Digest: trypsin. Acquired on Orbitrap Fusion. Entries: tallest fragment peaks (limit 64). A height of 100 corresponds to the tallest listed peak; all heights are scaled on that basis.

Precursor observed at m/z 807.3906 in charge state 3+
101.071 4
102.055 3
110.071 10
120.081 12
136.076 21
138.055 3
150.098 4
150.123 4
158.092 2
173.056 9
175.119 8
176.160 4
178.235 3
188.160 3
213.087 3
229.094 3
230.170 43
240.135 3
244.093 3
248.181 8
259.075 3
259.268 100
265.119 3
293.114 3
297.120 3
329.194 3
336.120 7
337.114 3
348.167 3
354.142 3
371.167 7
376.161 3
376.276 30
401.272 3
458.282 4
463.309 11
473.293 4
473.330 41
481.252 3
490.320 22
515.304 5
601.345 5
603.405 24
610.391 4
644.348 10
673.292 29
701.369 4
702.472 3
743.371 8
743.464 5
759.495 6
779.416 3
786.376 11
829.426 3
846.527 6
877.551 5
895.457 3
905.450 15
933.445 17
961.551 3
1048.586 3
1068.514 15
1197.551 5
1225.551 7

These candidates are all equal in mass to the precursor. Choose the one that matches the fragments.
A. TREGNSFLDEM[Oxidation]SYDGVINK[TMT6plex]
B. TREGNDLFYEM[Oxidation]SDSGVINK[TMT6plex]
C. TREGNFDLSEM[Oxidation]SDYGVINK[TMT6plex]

Option B.

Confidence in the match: 99%
Peak assignments:
imm. E 102.055
imm. F 120.081
imm. Y 136.076
intact tag 230.170
y1 376.276
y2-NH3 473.293
y2 490.320
y3 603.405
b6 673.292
y4 702.472
y5 759.495
b7 786.376
y6 846.527
a8 905.450
b8 933.445
y7 961.551
y8 1048.586
a10 1197.551
b10 1225.551